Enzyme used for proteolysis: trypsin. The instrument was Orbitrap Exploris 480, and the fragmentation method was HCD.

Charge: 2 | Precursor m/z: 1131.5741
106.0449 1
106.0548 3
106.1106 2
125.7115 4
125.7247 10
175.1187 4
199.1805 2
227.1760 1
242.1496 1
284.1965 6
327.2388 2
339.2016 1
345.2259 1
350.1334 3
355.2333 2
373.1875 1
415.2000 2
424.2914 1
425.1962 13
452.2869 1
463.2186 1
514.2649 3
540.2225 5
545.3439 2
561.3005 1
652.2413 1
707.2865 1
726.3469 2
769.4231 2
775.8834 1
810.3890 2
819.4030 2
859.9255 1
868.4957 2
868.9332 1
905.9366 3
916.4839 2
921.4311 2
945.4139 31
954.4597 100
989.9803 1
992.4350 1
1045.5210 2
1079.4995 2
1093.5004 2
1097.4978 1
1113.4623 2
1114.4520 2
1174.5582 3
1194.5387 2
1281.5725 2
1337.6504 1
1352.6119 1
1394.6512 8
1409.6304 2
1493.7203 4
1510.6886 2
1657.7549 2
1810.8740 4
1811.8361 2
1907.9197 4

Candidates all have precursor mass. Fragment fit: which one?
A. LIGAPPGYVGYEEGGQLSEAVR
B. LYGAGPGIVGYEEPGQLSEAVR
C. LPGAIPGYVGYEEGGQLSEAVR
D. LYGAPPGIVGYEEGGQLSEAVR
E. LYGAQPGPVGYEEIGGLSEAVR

A, which is LIGAPPGYVGYEEGGQLSEAVR.

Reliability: 0.99
What each peak is: 175.1187 [y1], 199.1805 [a2], 227.1760 [b2], 242.1496 [int QL], 284.1965 [b3], 327.2388 [a4], 339.2016 [int IGAP], 345.2259 [y3], 350.1334 [int GYE], 355.2333 [b4], 415.2000 [int PPGY], 424.2914 [a5], 452.2869 [b5], 514.2649 [int PPGYV], 561.3005 [y5], 769.4231 [b8], 868.4957 [b9], 905.9366 [y17²⁺], 916.4839 [y9], 954.4597 [y18²⁺], 989.9803 [y19²⁺], 1045.5210 [y10], 1174.5582 [y11], 1337.6504 [y12], 1394.6512 [y13], 1493.7203 [y14], 1810.8740 [y17], 1907.9197 [y18]